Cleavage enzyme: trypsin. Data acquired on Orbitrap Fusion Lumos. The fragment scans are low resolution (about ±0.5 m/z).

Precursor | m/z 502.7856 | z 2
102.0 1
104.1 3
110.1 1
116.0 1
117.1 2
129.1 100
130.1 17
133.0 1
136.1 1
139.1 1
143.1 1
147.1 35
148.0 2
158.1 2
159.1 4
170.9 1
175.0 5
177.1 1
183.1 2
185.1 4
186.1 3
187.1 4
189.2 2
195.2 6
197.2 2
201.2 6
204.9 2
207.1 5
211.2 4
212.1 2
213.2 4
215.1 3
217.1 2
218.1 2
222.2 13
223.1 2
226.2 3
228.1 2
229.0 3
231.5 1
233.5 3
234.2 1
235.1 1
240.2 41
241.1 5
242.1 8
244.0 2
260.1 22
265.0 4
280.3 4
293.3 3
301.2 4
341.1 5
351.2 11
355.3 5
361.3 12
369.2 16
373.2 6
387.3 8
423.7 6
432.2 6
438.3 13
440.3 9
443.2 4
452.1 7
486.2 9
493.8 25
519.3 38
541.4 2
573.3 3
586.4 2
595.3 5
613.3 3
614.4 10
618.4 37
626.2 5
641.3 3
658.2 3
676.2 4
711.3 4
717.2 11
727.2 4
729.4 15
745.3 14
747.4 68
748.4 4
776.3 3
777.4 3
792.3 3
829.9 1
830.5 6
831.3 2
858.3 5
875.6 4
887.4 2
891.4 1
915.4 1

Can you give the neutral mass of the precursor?
1003.557 Da, obtained as 2 × (m/z − 1.00728).

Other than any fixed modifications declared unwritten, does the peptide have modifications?
Nope.

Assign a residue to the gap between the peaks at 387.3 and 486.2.
The gap comes to 98.9. The residue that fits is valine (V), residue mass 99.1.

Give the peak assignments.
129.1 [y1-H2O+]; 147.1 [y1+]; 240.2 [b2-H2O+]; 242.1 [y2-H2O+]; 260.1 [y2+]; 361.3 [y3+]; 369.2 [b3-H2O+]; 387.3 [b3+]; 432.2 [y4+]; 438.3 [y8++]; 486.2 [b4+]; 493.8 [precursor-H2O++]; 519.3 [y5+]; 573.3 [b5+]; 618.4 [y6+]; 626.2 [b6-H2O+]; 729.4 [y7-H2O+]; 745.3 [b7+]; 747.4 [y7+]; 748.4 [y7+ isotope]; 858.3 [b8+]; 875.6 [y8+]

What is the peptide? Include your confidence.
#1 EKEVSATLK (0.99)